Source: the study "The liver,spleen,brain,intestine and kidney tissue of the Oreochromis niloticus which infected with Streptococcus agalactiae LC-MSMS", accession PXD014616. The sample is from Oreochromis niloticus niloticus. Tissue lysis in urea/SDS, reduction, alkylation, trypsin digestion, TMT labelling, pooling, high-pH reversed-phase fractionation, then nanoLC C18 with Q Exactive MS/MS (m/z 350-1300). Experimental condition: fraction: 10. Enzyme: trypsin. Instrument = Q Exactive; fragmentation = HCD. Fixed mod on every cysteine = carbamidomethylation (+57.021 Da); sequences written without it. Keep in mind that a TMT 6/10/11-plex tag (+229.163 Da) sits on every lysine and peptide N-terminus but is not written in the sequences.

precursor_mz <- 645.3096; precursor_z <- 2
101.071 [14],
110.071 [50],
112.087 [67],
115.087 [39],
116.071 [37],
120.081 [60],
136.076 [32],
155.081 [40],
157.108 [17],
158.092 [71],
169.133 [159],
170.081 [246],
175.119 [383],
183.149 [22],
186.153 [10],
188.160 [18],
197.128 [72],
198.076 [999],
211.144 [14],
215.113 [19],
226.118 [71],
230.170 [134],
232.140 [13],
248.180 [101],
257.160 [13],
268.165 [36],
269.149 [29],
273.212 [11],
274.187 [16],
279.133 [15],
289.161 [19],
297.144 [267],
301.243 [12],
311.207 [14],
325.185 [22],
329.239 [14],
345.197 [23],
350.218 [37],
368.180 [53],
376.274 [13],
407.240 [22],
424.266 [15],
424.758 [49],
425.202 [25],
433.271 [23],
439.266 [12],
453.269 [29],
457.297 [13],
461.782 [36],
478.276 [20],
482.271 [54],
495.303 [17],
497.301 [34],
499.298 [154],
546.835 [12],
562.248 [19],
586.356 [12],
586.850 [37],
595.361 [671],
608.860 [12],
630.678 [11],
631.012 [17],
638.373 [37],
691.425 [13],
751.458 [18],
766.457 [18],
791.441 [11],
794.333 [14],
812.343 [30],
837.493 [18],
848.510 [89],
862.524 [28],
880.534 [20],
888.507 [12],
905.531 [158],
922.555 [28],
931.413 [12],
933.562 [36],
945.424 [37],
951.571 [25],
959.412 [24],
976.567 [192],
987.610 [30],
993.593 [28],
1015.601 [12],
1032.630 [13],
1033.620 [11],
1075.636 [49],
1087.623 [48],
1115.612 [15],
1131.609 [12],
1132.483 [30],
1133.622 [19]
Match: DGCYSFVGR
Match confidence: 90%
Could also be: none close
Modified residues: only the fixed ones | Molecular formula: C53[13C]4H85N14[15N]O17S | Precursor error: -2.1 ppm | Matched intensity: 17% | Protein: Metalloendopeptidase (LOC100699707, A0A669CGE3) | Observed mass: 1288.605 Da
Explained peaks: 175.119 (y(1)) | 232.140 (y(2)) | 478.276 (y(4)) | 945.424 (y(8)) | 345.197 (b(1)) | 562.248 (b(3)) | 812.343 (b(5)) | 959.412 (b(6)) | 157.108 (y(1)-H2O) | 158.092 (y(1)-NH3) | 215.113 (y(2)-NH3) | 794.333 (b(5)-H2O) | 931.413 (a(6)) | 112.087 (Imm-R-NH3) | 120.081 (Imm-F) | 136.076 (Imm-Y) | 230.170 (tag ion)